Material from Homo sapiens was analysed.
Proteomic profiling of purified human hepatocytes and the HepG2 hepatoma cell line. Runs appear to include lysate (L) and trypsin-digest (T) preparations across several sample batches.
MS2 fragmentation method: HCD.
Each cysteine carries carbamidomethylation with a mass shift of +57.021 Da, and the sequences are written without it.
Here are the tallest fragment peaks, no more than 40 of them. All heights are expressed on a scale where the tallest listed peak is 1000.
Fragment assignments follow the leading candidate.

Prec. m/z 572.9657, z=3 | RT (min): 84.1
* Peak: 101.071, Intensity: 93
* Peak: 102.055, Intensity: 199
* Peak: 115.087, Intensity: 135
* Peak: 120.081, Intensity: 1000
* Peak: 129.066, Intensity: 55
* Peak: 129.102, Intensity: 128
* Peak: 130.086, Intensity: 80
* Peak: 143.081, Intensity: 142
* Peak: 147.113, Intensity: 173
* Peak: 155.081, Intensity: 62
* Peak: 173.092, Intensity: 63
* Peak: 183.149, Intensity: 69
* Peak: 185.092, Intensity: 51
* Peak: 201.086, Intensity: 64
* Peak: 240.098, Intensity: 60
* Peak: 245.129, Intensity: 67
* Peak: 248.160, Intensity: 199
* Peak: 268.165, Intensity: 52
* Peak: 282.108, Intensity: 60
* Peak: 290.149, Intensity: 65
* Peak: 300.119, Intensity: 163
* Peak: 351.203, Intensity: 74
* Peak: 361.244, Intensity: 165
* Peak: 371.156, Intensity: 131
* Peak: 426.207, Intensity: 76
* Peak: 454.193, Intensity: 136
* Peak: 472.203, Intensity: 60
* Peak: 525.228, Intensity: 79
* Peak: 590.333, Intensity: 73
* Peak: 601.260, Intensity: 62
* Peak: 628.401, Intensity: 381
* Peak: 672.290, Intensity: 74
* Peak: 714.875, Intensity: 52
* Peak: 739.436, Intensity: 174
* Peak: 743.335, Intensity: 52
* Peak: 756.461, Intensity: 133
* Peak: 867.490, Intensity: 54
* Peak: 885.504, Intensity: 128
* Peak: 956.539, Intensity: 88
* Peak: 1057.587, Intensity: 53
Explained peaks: 147.11 -> y1, 248.16 -> y2, 361.24 -> y3, 628.40 -> y6, 756.46 -> y7, 885.50 -> y8, 956.54 -> y9, 1057.59 -> y10, 143.08 -> b2, 290.15 -> b3, 129.10 -> y1-H2O, 130.09 -> y1-NH3, 739.44 -> y7-NH3, 867.49 -> y8-H2O, 743.34 -> b8-H2O, 115.09 -> a2, 155.08 -> int(GP), 173.09 -> int(AT), 185.09 -> int(PS), 201.09 -> int(AE), 245.13 -> int(FP), 268.17 -> int(GPI), 282.11 -> int(PSD-H2O), 300.12 -> int(PSD), 371.16 -> int(PSDA), 472.20 -> int(PSDAT), 101.07 -> Imm-Q, 102.06 -> Imm-E, 120.08 -> Imm-F
Likeliest peptide: AAFPSDATAEQGPILTK (prob. 0.99)
Formula: C76H121N19O26 | Monoisotopic mass: 1715.8730 Da | Mass error: +1.3 ppm | Protein: Interleukin enhancer-binding factor 3 (ILF3, Q12906) | Neutral mass: 1715.875 Da | Residues whose order the peaks leave open: P4-A7, G12-I14